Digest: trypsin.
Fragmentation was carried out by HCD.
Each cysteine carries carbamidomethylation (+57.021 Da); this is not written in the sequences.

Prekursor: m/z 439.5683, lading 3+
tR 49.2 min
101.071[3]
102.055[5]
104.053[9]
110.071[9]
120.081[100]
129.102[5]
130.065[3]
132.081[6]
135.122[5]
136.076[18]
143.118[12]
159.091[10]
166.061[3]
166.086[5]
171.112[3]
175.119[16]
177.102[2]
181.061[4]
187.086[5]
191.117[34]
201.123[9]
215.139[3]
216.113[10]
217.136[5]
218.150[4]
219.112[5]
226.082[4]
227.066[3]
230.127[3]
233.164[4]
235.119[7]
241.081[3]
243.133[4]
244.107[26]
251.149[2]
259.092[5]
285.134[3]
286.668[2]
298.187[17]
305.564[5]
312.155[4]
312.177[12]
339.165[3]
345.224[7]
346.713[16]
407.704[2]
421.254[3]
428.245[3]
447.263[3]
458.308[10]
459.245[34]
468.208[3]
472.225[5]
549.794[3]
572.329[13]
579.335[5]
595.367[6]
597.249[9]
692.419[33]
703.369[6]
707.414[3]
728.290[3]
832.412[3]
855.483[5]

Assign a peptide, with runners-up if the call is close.
AFGWYPHLGRL, 0.99

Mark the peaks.
120.081: immonium F
191.117: a2
692.419: y6
244.107: internal-GW
136.076: immonium Y
298.187: y5^2
346.713: y6^2
143.118: internal-LG-CO
159.091: immonium W
216.113: internal-GW-CO
458.308: y4
110.071: immonium H
345.224: y3
235.119: internal-PH
595.367: y5
855.483: y7
219.112: b2
171.112: internal-LG
428.245: y7^2
549.794: y9^2
251.149: internal-HL

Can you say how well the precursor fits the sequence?
Calculated m/z 439.5681 implies an error of +0.4 ppm.

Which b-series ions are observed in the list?
b2.

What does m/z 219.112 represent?
Identity of m/z 219.112: b2 - the first 2 residues (AF), charge 1+.

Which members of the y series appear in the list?
y3, y4, y5, y6, y7 and y9.